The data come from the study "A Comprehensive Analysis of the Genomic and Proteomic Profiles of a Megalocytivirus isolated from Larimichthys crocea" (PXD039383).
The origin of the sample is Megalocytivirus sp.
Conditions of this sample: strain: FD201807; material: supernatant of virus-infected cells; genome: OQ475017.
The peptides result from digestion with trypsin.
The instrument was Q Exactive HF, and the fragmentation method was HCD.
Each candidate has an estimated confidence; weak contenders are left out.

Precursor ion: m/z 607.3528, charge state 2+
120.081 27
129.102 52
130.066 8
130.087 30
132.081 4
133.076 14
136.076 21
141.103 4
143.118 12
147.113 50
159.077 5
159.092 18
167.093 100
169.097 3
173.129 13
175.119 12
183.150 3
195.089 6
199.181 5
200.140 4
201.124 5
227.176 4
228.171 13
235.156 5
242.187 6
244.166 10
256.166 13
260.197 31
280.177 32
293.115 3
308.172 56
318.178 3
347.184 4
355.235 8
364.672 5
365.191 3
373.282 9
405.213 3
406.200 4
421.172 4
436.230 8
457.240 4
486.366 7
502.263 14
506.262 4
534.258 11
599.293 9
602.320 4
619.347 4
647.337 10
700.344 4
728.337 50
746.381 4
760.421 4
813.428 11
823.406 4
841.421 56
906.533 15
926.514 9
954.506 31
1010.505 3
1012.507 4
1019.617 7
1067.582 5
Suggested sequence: H[Carbamidomethyl]LGAYELLLK
Estimated confidence: moderate, 75%
Other possibilities: [Carbamidomethyl]-HLGAYELLLK (very low, 15%)
Localization is not certain.
Protein: Inter-alpha-trypsin inhibitor heavy chain H4 (ITIH4, Q3T052)
Protein's organism: Bos taurus
Fragment matches for the first candidate:
147.11  y_1+
260.20  y_2+
373.28  y_3+
486.37  y_4+
906.53  y_8+
1019.62  y_9+
308.17  b_2+
365.19  b_3+
436.23  b_4+
599.29  b_5+
728.34  b_6+
364.67  b_6++
841.42  b_7+
954.51  b_8+
1067.58  b_9+
129.10  y_1-H2O+
130.09  y_1-NH3+
242.19  y_2-H2O+
347.18  b_3-H2O+
823.41  b_7-H2O+
167.09  a_1+
280.18  a_2+
700.34  a_6+
813.43  a_7+
926.51  a_8+
199.18  internal-LL-CO
227.18  internal-LL
293.12  internal-YE
405.21  internal-LGAY
406.20  internal-YEL
421.17  internal-GAYE
136.08  Y immonium